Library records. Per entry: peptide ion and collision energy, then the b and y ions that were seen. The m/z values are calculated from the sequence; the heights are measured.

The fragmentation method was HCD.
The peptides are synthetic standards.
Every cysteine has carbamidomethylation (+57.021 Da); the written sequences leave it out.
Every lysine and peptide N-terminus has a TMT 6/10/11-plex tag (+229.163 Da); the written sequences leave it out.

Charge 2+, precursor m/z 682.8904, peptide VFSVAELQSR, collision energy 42
175.119	859	y1+
262.151	270	y2+
329.239	999	b1+
390.210	190	y3+
476.307	450	b2+
503.294	749	y4+
563.339	849	b3+
632.336	100	y5+
662.407	789	b4+
703.373	240	y6+
733.445	829	b5+
802.442	170	y7+
862.487	909	b6+
889.474	320	y8+
975.571	130	b7+
1036.542	569	y9+
1103.630	30	b8+

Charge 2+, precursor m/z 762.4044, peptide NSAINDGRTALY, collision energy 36
182.081	50	y1+
295.165	60	y2+
344.213	120	b1+
431.245	110	b2+
502.282	230	b3+
529.283	80	b8++
579.807	40	b9++
615.366	210	b4+
623.351	20	y5+
671.867	60	b11++
680.373	999	y6+
729.409	90	b5+
795.400	120	y7+
844.436	340	b6+
901.458	60	b7+
909.442	110	y8+
1022.527	80	y9+
1093.564	90	y10+
1180.596	500	y11+

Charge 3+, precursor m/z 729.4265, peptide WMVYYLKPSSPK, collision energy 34
372.726	10	y5++
376.276	30	y1+
416.250	180	b1+
473.328	220	y2+
547.290	150	b2+
551.355	160	y6++
560.361	70	y3+
607.897	80	y7++
646.358	190	b3+
647.393	80	y4+
689.429	120	y8++
721.917	999	b7++
744.445	879	y5+
770.444	30	b8++
770.961	200	y9++
809.422	120	b4+
813.960	40	b9++
820.495	120	y10++
857.476	80	b10++
886.015	180	y11++
972.485	90	b5+
1085.569	70	b6+
1101.703	40	y6+
1214.787	10	y7+
1377.851	10	y8+
1442.827	20	b7+